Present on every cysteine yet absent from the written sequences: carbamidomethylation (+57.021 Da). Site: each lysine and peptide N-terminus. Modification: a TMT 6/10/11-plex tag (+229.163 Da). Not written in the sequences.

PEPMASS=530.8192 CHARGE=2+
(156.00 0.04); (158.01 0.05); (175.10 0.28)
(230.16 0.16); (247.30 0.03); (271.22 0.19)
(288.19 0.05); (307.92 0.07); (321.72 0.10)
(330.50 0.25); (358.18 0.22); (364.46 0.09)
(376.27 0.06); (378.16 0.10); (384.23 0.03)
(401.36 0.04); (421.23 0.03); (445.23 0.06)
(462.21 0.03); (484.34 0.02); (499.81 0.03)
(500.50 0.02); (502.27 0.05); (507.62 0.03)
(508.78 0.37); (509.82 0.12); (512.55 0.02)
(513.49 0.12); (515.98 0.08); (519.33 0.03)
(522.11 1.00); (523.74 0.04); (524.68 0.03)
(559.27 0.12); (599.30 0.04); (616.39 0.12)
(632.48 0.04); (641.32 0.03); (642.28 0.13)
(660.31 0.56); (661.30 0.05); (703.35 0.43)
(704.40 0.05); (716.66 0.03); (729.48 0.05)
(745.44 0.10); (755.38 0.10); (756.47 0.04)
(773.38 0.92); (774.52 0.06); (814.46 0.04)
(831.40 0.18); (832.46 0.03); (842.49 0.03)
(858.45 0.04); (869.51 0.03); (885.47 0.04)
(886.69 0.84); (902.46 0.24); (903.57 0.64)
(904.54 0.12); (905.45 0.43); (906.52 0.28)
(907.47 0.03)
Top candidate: QSNTILR - confident, 99%
Precursor mass error: -0.1 ppm
Share of listed intensity explained: 49%
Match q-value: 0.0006
Source protein: Glutathione S-transferase P (GSTP1, P09211)
Location: 65-71
Taxon: Homo sapiens
Precursor neutral mass: 1059.624 Da
Specificity: one end was not made by the enzyme
Ions assigned:
(156.00 0.04) "n/a"; (158.01 0.05) "y1-NH3"; (175.10 0.28) "y1"
(230.16 0.16) "n/a"; (247.30 0.03) "n/a"; (271.22 0.19) "y2-NH3"
(288.19 0.05) "y2"; (307.92 0.07) "n/a"; (321.72 0.10) "n/a"
(330.50 0.25) "n/a"; (358.18 0.22) "b1"; (364.46 0.09) "n/a"
(376.27 0.06) "n/a"; (378.16 0.10) "n/a"; (384.23 0.03) "y3-NH3"
(401.36 0.04) "y3"; (421.23 0.03) "n/a"; (445.23 0.06) "b2"
(462.21 0.03) "n/a"; (484.34 0.02) "y4-H2O"; (499.81 0.03) "n/a"
(500.50 0.02) "n/a"; (502.27 0.05) "y4"; (507.62 0.03) "n/a"
(508.78 0.37) "n/a"; (509.82 0.12) "n/a"; (512.55 0.02) "n/a"
(513.49 0.12) "n/a"; (515.98 0.08) "n/a"; (519.33 0.03) "n/a"
(522.11 1.00) "precursor-H2O++"; (523.74 0.04) "n/a"; (524.68 0.03) "n/a"
(559.27 0.12) "b3"; (599.30 0.04) "y5-NH3"; (616.39 0.12) "y5"
(632.48 0.04) "n/a"; (641.32 0.03) "n/a"; (642.28 0.13) "b4-H2O"
(660.31 0.56) "b4"; (661.30 0.05) "b4 M+1"; (703.35 0.43) "y6"
(704.40 0.05) "y6 M+1"; (716.66 0.03) "n/a"; (729.48 0.05) "n/a"
(745.44 0.10) "a5"; (755.38 0.10) "b5-H2O"; (756.47 0.04) "n/a"
(773.38 0.92) "b5"; (774.52 0.06) "b5 M+1"; (814.46 0.04) "n/a"
(831.40 0.18) "n/a"; (832.46 0.03) "n/a"; (842.49 0.03) "n/a"
(858.45 0.04) "a6"; (869.51 0.03) "b6-NH3"; (885.47 0.04) "n/a"
(886.69 0.84) "n/a"; (902.46 0.24) "n/a"; (903.57 0.64) "n/a"
(904.54 0.12) "n/a"; (905.45 0.43) "n/a"; (906.52 0.28) "n/a"
(907.47 0.03) "n/a"

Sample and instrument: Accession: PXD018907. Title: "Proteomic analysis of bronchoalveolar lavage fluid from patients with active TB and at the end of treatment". The material is from Homo sapiens. Experimental condition: material: bronchoalveolar lavage fluid supernatant; mixed groups: active TB pretreatment and end of treatment in one TMT set; extract: albumin and IgG depleted, C18 StageTip fractionated peptides; fraction: fraction 3. Digestion of the proteins employed trypsin. The instrument in this experiment was Orbitrap Fusion Lumos; ions were fragmented by CID. The fragment scans are low resolution (about ±0.5 m/z).